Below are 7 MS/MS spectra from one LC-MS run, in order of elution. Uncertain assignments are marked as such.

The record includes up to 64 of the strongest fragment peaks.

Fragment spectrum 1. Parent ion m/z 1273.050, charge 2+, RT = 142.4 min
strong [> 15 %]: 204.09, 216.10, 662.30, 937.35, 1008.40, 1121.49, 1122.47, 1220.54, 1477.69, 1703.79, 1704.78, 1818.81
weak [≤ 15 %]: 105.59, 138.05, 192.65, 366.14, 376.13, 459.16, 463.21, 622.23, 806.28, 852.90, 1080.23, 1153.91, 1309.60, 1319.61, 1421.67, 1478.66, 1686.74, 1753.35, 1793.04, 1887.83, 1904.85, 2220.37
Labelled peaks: 463.21 is y3 +QC[Carbamidomethyl]R; 662.30 is y5 +QA; 937.35 is y7 +C[Carbamidomethyl]D; 1008.40 is y8 +A; 1121.49 is y9 +L; 1220.54 is y10 +V; 1319.61 is y11 +V; 1477.69 is y13 +GT; 1703.79 is y15 +PE; 1904.85 is y17 +SN; 216.10 is b2 +SQ; 376.13 is b3 +C[Carbamidomethyl]; 1686.74 is y15-NH3; 1887.83 is y17-NH3; 459.16 is b4-H2O; 622.23 is b5-H2O; 1704.78 is y15 M+1
First choice: SQC[Carbamidomethyl]TYSNPEGTVVLAC[Carbamidomethyl]DQAQC[Carbamidomethyl]R with an M+1 precursor
Est. probability: 90%
Alternatives: none in contention

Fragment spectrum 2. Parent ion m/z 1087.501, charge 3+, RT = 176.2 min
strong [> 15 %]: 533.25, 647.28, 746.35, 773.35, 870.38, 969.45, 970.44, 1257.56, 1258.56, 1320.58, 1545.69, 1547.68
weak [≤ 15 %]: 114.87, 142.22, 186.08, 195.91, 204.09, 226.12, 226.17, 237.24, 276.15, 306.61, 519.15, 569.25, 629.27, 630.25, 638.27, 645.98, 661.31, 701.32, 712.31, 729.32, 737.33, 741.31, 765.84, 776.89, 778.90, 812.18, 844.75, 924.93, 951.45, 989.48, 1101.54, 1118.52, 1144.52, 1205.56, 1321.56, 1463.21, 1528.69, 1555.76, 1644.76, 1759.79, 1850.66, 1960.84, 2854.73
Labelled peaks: 276.15 is y2 +EK; 533.25 is y4 +EQ; 661.31 is y5 +Q; 989.48 is y8 +SQL; 1118.52 is y9 +E; 1205.56 is y10 +S; 1320.58 is y11 +D; 1545.69 is y13 +PQ; 773.35 is y13++; 1644.76 is y14 +V; 1759.79 is y15 +D; 1257.56 is y23++; 647.28 is b6; 746.35 is b7 +V; 629.27 is b6-H2O; 630.25 is b6-NH3; 729.32 is b7-NH3; 226.12 is PQ internal; 569.25 is PIGEGD internal
First choice: SSMQNVVPIGEGDSVDVPQDSESQLQEQEK with an M+1 precursor
Est. probability: 90%
Alternatives: none in contention

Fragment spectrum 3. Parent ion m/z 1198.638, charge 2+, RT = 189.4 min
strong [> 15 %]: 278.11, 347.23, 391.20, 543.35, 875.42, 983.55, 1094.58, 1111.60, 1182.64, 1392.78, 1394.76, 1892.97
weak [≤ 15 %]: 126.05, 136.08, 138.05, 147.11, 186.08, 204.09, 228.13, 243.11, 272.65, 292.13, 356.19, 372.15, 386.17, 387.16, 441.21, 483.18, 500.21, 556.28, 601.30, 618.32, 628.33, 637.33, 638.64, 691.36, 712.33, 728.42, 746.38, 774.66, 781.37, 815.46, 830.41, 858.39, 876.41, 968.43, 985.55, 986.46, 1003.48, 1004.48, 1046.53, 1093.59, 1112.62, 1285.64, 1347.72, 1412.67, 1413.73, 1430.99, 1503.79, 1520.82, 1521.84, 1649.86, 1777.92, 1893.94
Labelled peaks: 147.11 is y1 +K; 347.23 is y3 +SL; 543.35 is y5 +PV; 728.42 is y7 +GQ; 815.46 is y8 +S; 983.55 is y10 +PA; 1111.60 is y11 +Q; 1182.64 is y12 +A; 1392.78 is y14 +PL; 1520.82 is y15 +Q; 1649.86 is y16 +E; 1777.92 is y17 +Q; 278.11 is b2 +YN; 391.20 is b3 +I; 618.32 is b5 +LN; 746.38 is b6 +Q; 875.42 is b7 +E; 1003.48 is b8 +Q; 1093.59 is y11-H2O; 1094.58 is y11-NH3; 1503.79 is y15-NH3; 601.30 is b5-NH3; 858.39 is b7-NH3; 986.46 is b8-NH3; 228.13 is NI internal; 243.11 is NQ internal; 356.19 is LNQ internal; 372.15 is NQE internal; 441.21 is PASGQ internal; 500.21 is NQEQ internal; 136.08 is imm. Y; 1004.48 is b8 M+1
First choice: YNILNQEQPLAQPASGQPVSLK with an M+1 precursor
Est. probability: 90%
Alternatives: none in contention

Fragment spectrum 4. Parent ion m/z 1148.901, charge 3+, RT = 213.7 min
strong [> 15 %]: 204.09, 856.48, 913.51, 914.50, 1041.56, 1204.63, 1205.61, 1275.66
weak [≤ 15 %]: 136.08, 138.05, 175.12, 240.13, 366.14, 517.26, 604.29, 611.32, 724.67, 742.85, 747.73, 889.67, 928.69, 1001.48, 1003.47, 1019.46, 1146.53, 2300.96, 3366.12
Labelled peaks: 175.12 is y1 +R; 856.48 is y8; 913.51 is y9 +G; 1041.56 is y10 +Q; 1204.63 is y11 +Y; 1275.66 is y12 +A; 517.26 is b5; 604.29 is b6 +S; 1001.48 is b10-H2O; 1146.53 is b12-NH3; 136.08 is imm. Y
First choice: SSLTQSNTSLGSDSTLSSASGSLAYQGPGAELLTR with an M+1 precursor
Est. probability: 60%
Alternatives: none in contention

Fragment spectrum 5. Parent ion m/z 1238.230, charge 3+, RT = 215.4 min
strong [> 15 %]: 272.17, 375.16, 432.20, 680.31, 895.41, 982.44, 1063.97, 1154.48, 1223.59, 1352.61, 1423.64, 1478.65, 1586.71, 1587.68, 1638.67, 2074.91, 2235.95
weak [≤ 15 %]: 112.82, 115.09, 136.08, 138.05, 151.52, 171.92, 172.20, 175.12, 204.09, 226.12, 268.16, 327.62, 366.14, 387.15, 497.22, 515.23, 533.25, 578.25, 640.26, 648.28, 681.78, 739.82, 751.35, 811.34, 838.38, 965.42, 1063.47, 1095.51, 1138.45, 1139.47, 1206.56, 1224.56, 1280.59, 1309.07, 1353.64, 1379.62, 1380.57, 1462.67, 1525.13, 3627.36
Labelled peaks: 175.12 is y1 +R; 272.17 is y2 +P; 432.20 is y3 +C[Carbamidomethyl]; 533.25 is y4 +T; 680.31 is y5 +F; 751.35 is y6 +A; 838.38 is y7 +S; 895.41 is y8 +G; 982.44 is y9 +S; 1095.51 is y10 +L; 1223.59 is y11 +Q; 1352.61 is y12 +E; 1423.64 is y13 +A; 1586.71 is y14 +Y; 515.23 is b5; 1154.48 is b11; 1379.62 is b13 +PQ; 1478.65 is b14 +V; 1638.67 is b15 +C[Carbamidomethyl]; 965.42 is y9-NH3; 1206.56 is y11-NH3; 497.22 is b5-H2O; 226.12 is PQ internal; 375.16 is PYN internal; 640.26 is PEGQNN internal; 136.08 is imm. Y
First choice: C[Carbamidomethyl]PGSLPEGQNNPQVC[Carbamidomethyl]PYNLYAEQLSGSAFTC[Carbamidomethyl]PR with an M+1 precursor
Est. probability: 90%
Alternatives: none in contention

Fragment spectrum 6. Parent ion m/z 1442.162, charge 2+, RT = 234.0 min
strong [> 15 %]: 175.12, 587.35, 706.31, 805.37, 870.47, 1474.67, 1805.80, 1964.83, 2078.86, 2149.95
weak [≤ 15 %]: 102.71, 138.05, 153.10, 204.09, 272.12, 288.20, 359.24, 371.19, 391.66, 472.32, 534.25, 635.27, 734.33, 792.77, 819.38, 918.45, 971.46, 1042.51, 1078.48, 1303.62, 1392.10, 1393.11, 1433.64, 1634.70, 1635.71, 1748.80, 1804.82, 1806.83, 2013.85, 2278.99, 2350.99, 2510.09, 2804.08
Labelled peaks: 175.12 is y1 +R; 288.20 is y2 +L; 359.24 is y3 +A; 472.32 is y4 +L; 587.35 is y5 +D; 870.47 is y8 +PAD; 1042.51 is y10 +GD; 1303.62 is y12 +FN; 1474.67 is y14 +GN; 1634.70 is y15 +C[Carbamidomethyl]; 1804.82 is y17 +GL; 1964.83 is y18 +C[Carbamidomethyl]; 1392.10 is y26++; 371.19 is b4; 534.25 is b5 +Y; 734.33 is b7 +AE; 805.37 is b8 +A; 918.45 is b9 +L; 1078.48 is b10 +C[Carbamidomethyl]; 272.12 is PSS internal; 635.27 is PSSYAE internal; 1635.71 is y15 M+1
First choice: VPSSYAEALC[Carbamidomethyl]GLC[Carbamidomethyl]GNFNGDPADDLALR with an M+1 precursor
Est. probability: 90%
Alternatives: none in contention

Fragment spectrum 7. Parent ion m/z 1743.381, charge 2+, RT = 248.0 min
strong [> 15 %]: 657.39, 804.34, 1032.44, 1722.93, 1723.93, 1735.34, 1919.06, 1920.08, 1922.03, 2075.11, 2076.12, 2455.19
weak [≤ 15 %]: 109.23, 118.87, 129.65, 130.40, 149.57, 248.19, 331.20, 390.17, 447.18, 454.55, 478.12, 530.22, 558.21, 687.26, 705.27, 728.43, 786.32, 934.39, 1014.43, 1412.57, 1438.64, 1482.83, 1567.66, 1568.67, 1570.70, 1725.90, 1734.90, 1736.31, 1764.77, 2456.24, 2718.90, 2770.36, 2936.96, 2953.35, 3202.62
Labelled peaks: 331.20 is y3 +PSK; 657.39 is y6 +PTK; 728.43 is y7 +A; 1722.93 is y17; 1919.06 is y19 +PV; 2075.11 is y21 +GV; 705.27 is b6; 804.34 is b7 +V; 1032.44 is b9 +EV; 1567.66 is b14; 558.21 is b5-H2O; 687.26 is b6-H2O; 786.32 is b7-H2O; 1014.43 is b9-H2O; 390.17 is PYE internal; 447.18 is EGPY internal; 1568.67 is b14 M+1; 1723.93 is y17 M+1; 1920.08 is y19 M+1; 2076.12 is y21 M+1
First choice: EEGPYEVEVTYDGVPVPGSPFPLEAVAPTKPSK
Est. probability: 90%
Alternatives: none in contention

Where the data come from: This sample is of Homo sapiens origin. Recorded for this sample: fraction: 09. Enzyme: trypsin. The method of fragmentation was HCD.